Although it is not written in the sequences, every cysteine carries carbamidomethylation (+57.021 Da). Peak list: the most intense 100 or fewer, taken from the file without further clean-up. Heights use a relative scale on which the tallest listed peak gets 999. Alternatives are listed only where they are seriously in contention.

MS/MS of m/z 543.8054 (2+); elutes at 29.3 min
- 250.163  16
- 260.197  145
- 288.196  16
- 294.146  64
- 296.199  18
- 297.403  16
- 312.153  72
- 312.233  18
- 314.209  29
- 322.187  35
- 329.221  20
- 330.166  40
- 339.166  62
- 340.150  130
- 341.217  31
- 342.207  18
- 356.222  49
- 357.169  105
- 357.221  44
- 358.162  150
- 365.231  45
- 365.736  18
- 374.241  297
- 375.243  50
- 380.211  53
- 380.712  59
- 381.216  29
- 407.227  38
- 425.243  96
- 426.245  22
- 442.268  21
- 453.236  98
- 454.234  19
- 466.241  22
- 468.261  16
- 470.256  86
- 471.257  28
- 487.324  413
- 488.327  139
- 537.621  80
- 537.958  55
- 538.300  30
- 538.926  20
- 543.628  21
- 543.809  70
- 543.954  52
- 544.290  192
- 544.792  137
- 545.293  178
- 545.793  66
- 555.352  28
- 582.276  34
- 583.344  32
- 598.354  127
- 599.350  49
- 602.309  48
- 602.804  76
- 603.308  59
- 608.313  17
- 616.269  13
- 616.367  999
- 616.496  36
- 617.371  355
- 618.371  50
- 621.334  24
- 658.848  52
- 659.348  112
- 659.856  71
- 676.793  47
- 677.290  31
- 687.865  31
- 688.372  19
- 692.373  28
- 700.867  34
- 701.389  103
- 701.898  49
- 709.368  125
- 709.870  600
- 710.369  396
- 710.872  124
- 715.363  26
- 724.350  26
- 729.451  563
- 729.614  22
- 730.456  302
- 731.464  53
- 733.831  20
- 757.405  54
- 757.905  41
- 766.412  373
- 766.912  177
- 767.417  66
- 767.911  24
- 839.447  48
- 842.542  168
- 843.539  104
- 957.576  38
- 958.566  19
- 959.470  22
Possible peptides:
- EDLLEINLK (99%)
Calculated monoisotopic mass: 1085.5968 Da; Backbone bonds with an ion: 7 of 8; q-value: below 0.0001; Protein: Malate dehydrogenase (mdh, Q6ZZC6); Location: 95-103; Organism: Myxococcus xanthus; Order not fixed by the main ion series: L8-K9
Identified fragments: 260.197 [y2], 374.241 [y3], 487.324 [y4], 616.367 [y5], 729.451 [y6], 365.231 [y6^2], 842.542 [y7], 957.576 [y8], 358.162 [b3], 598.354 [y5-18], 356.222 [y6-18^2], 340.150 [b3-18], 453.236 [b4-18], 582.276 [b5-18], 330.166 [a3], 543.809 [precursor^2], 341.217 [internal INL], 375.243 [y3+i], 488.327 [y4+i], 617.371 [y5+i], 618.371 [y5+2i], 730.456 [y6+i], 731.464 [y6+2i], 843.539 [y7+i]

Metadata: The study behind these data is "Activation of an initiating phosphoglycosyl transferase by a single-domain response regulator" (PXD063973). The biological material was derived from Myxococcus xanthus DK 1622. Sample details: strain: DK1622 background; material: cells. Protein digestion was performed with trypsin. The instrument in this experiment was Orbitrap Exploris 480; ions were fragmented by HCD.